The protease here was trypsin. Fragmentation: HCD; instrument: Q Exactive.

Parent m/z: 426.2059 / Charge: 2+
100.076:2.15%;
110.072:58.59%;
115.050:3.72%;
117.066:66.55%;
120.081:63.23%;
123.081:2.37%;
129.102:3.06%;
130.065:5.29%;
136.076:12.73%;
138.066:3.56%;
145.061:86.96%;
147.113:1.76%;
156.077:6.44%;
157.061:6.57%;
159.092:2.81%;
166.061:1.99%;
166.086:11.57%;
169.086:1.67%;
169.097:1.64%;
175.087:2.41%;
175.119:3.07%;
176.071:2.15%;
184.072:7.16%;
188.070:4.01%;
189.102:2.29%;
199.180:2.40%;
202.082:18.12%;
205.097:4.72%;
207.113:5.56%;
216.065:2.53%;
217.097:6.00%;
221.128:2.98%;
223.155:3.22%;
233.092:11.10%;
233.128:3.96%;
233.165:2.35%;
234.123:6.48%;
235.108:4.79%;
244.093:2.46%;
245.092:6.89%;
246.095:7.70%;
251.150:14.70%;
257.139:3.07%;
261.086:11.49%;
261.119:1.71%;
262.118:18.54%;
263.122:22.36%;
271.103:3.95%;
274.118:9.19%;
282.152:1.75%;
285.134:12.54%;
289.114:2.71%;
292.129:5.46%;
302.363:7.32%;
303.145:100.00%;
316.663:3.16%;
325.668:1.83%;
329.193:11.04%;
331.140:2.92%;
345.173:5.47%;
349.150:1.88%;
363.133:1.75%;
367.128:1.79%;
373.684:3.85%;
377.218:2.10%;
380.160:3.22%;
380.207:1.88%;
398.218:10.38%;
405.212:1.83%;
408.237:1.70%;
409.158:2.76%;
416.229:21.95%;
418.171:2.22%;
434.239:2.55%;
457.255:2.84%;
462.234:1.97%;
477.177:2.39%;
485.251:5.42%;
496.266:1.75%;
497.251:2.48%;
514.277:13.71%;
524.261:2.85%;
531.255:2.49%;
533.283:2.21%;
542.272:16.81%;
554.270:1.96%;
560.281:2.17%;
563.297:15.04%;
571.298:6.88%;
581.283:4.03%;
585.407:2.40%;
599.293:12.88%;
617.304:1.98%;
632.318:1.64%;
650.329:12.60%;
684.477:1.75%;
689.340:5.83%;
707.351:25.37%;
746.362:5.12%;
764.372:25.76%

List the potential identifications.
SGGSFLHF
Match probability: 0.99
Other possibilities: -

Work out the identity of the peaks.
166.086 (y1), 303.145 (y2), 416.229 (y3), 563.297 (y4), 282.152 (y4 2+), 650.329 (y5), 325.668 (y5 2+), 707.351 (y6), 764.372 (y7), 145.061 (b2), 202.082 (b3), 289.114 (b4), 285.134 (y2-H2O), 398.218 (y3-H2O), 632.318 (y5-H2O), 316.663 (y5-H2O 2+), 689.340 (y6-H2O), 345.173 (y6-H2O 2+), 746.362 (y7-H2O), 373.684 (y7-H2O 2+), 184.072 (b3-H2O), 271.103 (b4-H2O), 418.171 (b5-H2O), 531.255 (b6-H2O), 117.066 (a2), 261.119 (a4), 115.050 (internal GG), 207.113 (internal SF-CO), 217.097 (internal SF-H2O), 223.155 (internal LH-CO), 235.108 (internal SF), 251.150 (internal LH), 274.118 (internal GSF-H2O), 292.129 (internal GSF), 349.150 (internal GGSF), 405.212 (internal GSFL), 485.251 (internal SFLH), 110.072 (H immonium), 120.081 (F immonium)

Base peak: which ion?
m/z 303.145 = y2; the last 2 residues (HF), charge 1+.

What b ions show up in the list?
b2, b3 and b4.

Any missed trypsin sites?
No site was missed.

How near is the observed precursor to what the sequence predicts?
Using the theoretical m/z of 426.2060, one obtains an error of -0.1 ppm.